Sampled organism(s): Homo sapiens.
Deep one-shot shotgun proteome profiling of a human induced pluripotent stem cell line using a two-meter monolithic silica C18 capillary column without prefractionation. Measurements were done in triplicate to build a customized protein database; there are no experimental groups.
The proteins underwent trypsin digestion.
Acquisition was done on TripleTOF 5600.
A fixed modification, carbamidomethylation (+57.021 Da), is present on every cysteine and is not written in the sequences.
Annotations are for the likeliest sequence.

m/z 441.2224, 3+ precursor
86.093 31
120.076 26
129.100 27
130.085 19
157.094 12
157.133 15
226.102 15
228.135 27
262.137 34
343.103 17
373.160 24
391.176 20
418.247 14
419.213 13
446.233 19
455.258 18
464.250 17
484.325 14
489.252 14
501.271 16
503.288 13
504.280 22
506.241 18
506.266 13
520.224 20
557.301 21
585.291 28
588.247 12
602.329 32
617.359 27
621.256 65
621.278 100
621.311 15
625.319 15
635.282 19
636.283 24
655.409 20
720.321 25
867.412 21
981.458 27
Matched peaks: 621.28: y5; 262.14: y2; 602.33: b6; 228.14: b3; 981.46: y8; 867.41: y7; 391.18: y3; 520.22: y4; 130.09: y1-NH3; 455.26: b5
Peptide call: GVAINFVTEEDK, 99%
Elemental formula: C58H92N14O21
Calculated monoisotopic mass: 1320.6561 Da
Intensity explained: 34%
Cleavages seen: 8 of 11
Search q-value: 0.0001
Source protein: Eukaryotic initiation factor 4A-II (EIF4A2, Q14240)
Protein positions: 371-382
Species: Homo sapiens
Observed mass: 1320.645 Da
Stretches of unproven order: G1-A3, D11-K12